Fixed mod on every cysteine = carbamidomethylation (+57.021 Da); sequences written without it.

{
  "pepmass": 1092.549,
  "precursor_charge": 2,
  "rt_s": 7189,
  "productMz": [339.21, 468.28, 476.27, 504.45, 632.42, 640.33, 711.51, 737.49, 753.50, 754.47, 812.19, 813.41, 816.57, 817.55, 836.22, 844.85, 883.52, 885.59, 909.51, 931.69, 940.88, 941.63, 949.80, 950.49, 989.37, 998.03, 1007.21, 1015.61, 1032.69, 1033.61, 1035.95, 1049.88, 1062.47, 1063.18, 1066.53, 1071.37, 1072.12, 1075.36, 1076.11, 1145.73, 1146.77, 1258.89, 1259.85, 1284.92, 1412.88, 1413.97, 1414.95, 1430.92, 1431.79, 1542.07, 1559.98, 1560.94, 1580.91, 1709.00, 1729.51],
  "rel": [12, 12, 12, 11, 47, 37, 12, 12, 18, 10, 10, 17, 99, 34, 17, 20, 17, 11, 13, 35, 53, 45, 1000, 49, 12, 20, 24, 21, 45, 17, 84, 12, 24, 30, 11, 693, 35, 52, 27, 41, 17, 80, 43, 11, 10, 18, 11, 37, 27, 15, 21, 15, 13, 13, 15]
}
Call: (+43.01)-AGDPLQEGDIITDAIRSNQK
Probability: 85%
Modifications: carbamylation on the N-terminus
Bonds covered: 12 of 19
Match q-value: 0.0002
Protein: Putative sensory transducer protein YfmS (yfmS, O06477)
Organism: Bacillus subtilis
Marked peaks: 632.42 is y5+, 737.49 is b7-NH3+, 816.57 is y7+, 817.55 is y7+ 13C, 909.51 is b9-NH3+, 931.69 is y8+, 949.80 is y17++, 1007.21 is y18++, 1015.61 is y9-NH3+, 1032.69 is y9+, 1033.61 is y9+ 13C, 1035.95 is y19++, 1145.73 is y10+, 1146.77 is y10+ 13C, 1258.89 is y11+, 1259.85 is y11+ 13C, 1430.92 is y13+, 1431.79 is y13+ 13C, 1559.98 is y14+, 1560.94 is y14+ 13C, 1709.00 is b16+

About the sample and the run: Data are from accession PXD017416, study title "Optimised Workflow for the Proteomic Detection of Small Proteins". The sample material stems from Bacillus subtilis subsp. subtilis str. 168. The sample: strain: 168 trp+; material: cells; extract: Lys-C digest; method: LTQ Orbitrap Elite, CID. Fragmentation technique: CID. Fragment masses are of low resolution, good to about 0.5 m/z.